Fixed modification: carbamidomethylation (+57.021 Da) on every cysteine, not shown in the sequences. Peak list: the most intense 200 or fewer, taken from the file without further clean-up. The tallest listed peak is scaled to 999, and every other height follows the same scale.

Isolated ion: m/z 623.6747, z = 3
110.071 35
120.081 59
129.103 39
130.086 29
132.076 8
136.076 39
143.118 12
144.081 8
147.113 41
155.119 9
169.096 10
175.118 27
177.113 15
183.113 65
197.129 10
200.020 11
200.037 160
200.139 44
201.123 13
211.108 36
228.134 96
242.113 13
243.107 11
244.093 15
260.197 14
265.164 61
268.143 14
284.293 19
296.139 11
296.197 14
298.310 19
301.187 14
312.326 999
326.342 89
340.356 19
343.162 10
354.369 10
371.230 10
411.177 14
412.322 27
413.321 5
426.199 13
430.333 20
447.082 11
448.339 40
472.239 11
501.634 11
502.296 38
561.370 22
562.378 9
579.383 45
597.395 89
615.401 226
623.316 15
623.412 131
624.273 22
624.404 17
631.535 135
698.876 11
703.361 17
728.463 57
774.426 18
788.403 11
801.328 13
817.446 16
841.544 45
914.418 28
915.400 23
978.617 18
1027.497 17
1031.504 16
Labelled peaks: [(147.113, "y1"), (260.197, "y2"), (502.296, "y4"), (728.463, "y6"), (841.544, "y7"), (978.617, "y8"), (228.134, "b2"), (129.103, "y1-H2O"), (130.086, "y1-NH3"), (371.230, "y3-NH3"), (698.876, "y11-NH3^2+"), (211.108, "b2-NH3"), (200.139, "a2"), (110.071, "H immonium"), (120.081, "F immonium")]
Possible sequences:
  LNLDQFCHLLINQLK: confident, 99%
Mods: only the fixed ones; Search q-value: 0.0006; Neutral mass: 1868.002 Da; Order not fixed by the main ion series: L1-N2, L3-C7, N12-Q13

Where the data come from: Source species: Apis mellifera. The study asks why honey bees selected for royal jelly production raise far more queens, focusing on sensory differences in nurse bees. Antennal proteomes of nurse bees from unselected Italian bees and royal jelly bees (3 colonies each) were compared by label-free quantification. Peptides were produced with trypsin as the protease. Acquired on Q Exactive.